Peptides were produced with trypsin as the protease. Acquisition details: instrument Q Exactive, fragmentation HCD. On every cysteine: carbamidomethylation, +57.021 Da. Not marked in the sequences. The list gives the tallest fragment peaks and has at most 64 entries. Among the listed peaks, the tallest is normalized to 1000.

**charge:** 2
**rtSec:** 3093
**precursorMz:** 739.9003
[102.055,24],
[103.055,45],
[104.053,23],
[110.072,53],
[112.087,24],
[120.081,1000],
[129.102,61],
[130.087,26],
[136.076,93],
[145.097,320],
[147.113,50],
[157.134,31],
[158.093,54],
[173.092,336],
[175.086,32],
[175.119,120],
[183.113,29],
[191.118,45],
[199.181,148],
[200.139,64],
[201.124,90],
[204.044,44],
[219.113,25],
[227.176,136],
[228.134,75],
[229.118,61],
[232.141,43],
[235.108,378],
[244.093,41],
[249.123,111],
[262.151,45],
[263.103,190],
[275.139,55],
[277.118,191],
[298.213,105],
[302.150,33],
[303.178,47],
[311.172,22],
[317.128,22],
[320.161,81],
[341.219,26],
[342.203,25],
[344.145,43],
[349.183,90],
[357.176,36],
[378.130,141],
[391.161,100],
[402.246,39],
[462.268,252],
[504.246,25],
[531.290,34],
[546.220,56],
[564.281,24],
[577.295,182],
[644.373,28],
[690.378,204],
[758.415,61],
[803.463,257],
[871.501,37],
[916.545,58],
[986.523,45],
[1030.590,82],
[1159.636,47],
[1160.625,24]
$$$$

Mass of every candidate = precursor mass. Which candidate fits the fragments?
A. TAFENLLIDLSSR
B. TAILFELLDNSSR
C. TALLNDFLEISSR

Candidate A. Matching the b and y ions to the spectrum gives 12 for A, 4 for B and 5 for C.

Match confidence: high, 99%
Annotated peaks: 102.055 -> imm E, 112.087 -> imm R-NH3, 120.081 -> imm F, 145.097 -> a2, 158.093 -> y1-NH3, 173.092 -> b2, 175.119 -> y1, 183.113 -> internal-LS-H2O, 191.118 -> internal-AF-CO, 199.181 -> internal-LL-CO, 200.139 -> internal-NL-CO, 201.124 -> internal-LS, 219.113 -> internal-AF, 227.176 -> internal-LL, 228.134 -> internal-NL, 229.118 -> internal-ID, 244.093 -> internal-EN, 249.123 -> internal-FE-CO, 262.151 -> y2, 277.118 -> internal-FE, 302.150 -> b3-H2O, 320.161 -> b3, 341.219 -> internal-NLL, 342.203 -> internal-LID, 349.183 -> y3, 357.176 -> internal-ENL, 391.161 -> internal-FEN, 462.268 -> y4, 504.246 -> internal-FENL, 546.220 -> b5-NH3, 577.295 -> y5, 690.378 -> y6, 803.463 -> y7, 916.545 -> y8, 1030.590 -> y9, 1159.636 -> y10
Apparently also in the isolation window: DFDLDINLEVAGR/2 at m/z 738.87, with 232.141 -> y2, 263.103 -> b2, 303.178 -> y3, 378.130 -> b3, 402.246 -> y4, 531.290 -> y5, 644.373 -> y6, 758.415 -> y7, 871.501 -> y8, 986.523 -> y9